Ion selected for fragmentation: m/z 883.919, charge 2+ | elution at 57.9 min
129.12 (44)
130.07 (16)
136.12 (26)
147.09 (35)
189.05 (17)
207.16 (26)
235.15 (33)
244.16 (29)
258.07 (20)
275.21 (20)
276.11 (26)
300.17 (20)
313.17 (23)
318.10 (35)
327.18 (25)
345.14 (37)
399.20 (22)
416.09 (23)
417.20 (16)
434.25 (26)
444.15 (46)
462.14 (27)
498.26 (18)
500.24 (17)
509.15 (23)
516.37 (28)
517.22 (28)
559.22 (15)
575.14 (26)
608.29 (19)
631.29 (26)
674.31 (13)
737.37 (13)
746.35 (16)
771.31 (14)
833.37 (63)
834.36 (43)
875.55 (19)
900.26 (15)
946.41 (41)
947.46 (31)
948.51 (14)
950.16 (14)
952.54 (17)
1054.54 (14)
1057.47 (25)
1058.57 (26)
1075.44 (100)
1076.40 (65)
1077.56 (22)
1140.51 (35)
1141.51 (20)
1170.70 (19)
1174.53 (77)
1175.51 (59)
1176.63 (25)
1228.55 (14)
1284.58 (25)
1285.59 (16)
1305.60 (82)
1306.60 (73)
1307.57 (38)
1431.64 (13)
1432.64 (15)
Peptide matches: {"MGSSVMVEISDDQLQK": 0.99}
Explained intensity: 59%
Labelled peaks:
y9 1075.44
y11 1305.60
y10 1174.53
y11 isotope 1306.60
y9 isotope 1076.40
y7 833.37
y10 isotope 1175.51
b5-H2O 444.15
y1-H2O 129.12
y7 isotope 834.36
y8 946.41
b4-H2O 345.14
y1 147.09
y8 isotope 947.46
y4 516.37
b5 462.14
b6-H2O 575.14
a5 434.25
b3 276.11
y5 631.29
y9-H2O 1057.47
y2 275.21
b3-H2O or y2-NH3 258.07
y4-H2O 498.26
b2 189.05
y6 746.35
b7-H2O 674.31
y13-H2O²⁺ 737.37

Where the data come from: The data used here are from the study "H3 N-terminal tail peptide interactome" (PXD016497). The sample material stems from Xenopus laevis. Sample conditions: material: egg extract; extract: biotinylated H3.3 N-terminal tail peptide pull-down, streptavidin beads. Digestion protease: trypsin. Fragmentation: HCD; instrument: Orbitrap Fusion. MS2 resolution: low (0.5 m/z tolerance).